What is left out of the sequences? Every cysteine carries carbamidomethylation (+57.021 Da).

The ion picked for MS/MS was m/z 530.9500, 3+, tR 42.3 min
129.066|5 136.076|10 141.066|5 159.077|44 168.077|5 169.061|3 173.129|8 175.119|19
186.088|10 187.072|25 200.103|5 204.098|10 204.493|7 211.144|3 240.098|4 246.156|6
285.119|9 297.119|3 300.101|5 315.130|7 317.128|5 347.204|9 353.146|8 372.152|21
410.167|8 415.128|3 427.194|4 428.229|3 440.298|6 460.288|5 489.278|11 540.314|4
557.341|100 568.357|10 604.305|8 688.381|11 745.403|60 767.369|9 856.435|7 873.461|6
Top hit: LRGLQQQYDSQVR
Assignment confidence: 90%
Measured neutral mass: 1589.828 Da
Identified fragments: 136.076 imm Y, 175.119 y1, 440.298 b4, 489.278 y4, 568.357 b5, 604.305 y5, 767.369 y6
Likely interfering peptide: DAQGMPLTAR, 2+, precursor 530.27. Ions: 187.072 b2, 246.156 y2, 315.130 b3, 347.204 y3, 372.152 b4, 460.288 y4, 557.341 y5, 688.381 y6, 745.403 y7, 873.461 y8

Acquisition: Protein digestion was performed with trypsin. MS used: Q Exactive.